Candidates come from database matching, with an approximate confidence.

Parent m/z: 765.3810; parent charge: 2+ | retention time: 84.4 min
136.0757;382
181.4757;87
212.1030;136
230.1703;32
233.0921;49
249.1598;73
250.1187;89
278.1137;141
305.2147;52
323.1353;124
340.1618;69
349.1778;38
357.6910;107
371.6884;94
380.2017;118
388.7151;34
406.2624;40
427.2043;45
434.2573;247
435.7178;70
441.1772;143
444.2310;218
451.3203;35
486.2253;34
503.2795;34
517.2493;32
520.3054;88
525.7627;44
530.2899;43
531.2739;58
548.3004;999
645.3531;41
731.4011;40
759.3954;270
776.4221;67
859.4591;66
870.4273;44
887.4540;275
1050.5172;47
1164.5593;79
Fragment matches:
434.2573  b1 +[TMTpro]-E
548.3004  b2 +N
645.3531  b3 +P
759.3954  b4 +N
887.4540  b5 +Q
1050.5172  b6 +Y
1164.5593  b7 +N
530.2899  b2-18
531.2739  b2-17
870.4273  b5-17
406.2624  a1
520.3054  a2
731.4011  a4
859.4591  a5
212.1030  int. NP
250.1187  int. YN-28
278.1137  int. YN
340.1618  int. PNQ
441.1772  int. YNY
136.0757  imm(Y)
305.2147  cleaved tag
Peptide: [TMTpro]-ENPNQYNYIA (prob. 99%)
Molecular formula: C62[13C]7H101N15[15N]2O22
Theoretical neutral mass: 1528.7483 Da
Error: -0.5 ppm
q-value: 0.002
Measured neutral mass: 1528.747 Da
Residues whose order the peaks leave open: Y8-A10

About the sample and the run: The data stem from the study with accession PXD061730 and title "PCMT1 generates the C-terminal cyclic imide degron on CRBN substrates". Species in the dataset: Homo sapiens and Mus musculus. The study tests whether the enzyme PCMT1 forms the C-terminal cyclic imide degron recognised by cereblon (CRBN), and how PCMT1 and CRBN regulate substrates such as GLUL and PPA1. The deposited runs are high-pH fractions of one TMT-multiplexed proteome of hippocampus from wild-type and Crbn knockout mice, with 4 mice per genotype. Sample conditions: run type: fraction series; material: hippocampus; tmt channels: wild type and Crbn knockout mice (4 each); fraction: 14. The digest was prepared with trypsin. Instrument and fragmentation method: Orbitrap Eclipse, HCD.